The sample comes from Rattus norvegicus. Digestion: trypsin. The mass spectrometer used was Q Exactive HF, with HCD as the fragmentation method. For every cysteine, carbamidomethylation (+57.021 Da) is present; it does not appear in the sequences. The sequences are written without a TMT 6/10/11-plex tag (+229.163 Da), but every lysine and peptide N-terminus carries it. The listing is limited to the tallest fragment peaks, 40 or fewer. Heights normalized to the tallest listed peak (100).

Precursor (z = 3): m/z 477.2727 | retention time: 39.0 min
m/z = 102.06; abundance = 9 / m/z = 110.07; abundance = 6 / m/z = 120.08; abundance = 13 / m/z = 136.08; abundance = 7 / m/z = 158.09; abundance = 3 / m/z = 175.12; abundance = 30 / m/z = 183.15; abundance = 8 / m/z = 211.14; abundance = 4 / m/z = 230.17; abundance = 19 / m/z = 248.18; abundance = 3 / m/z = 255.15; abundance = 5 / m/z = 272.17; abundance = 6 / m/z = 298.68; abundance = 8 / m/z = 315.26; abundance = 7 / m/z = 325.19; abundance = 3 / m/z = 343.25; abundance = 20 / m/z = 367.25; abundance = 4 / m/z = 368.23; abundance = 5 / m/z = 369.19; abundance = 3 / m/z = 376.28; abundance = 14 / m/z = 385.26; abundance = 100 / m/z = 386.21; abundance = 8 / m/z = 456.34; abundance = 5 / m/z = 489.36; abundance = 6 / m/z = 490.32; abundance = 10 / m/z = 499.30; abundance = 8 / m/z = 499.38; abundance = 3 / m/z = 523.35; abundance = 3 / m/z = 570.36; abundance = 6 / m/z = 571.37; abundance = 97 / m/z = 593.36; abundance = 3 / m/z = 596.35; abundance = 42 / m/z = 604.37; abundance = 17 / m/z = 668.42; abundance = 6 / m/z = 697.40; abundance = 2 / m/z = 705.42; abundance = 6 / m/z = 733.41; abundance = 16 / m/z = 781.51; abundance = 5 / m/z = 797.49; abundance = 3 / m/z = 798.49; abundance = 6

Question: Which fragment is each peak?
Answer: 596.35 y5+, 175.12 y1+, 343.25 b1+, 230.17 whole tag, 604.37 b3+, 733.41 b4+, 120.08 imm(F), 490.32 b2+, 102.06 imm(E), 386.21 y3+, 298.68 y5++, 499.30 y4+, 315.26 a1+, 705.42 a4+, 272.17 y2+, 255.15 y2-NH3+, 325.19 int. PIN, 158.09 y1-NH3+, 369.19 y3-NH3+, 697.40 y6+

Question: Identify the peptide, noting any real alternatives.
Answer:
1. IFNETPINPR | 0.99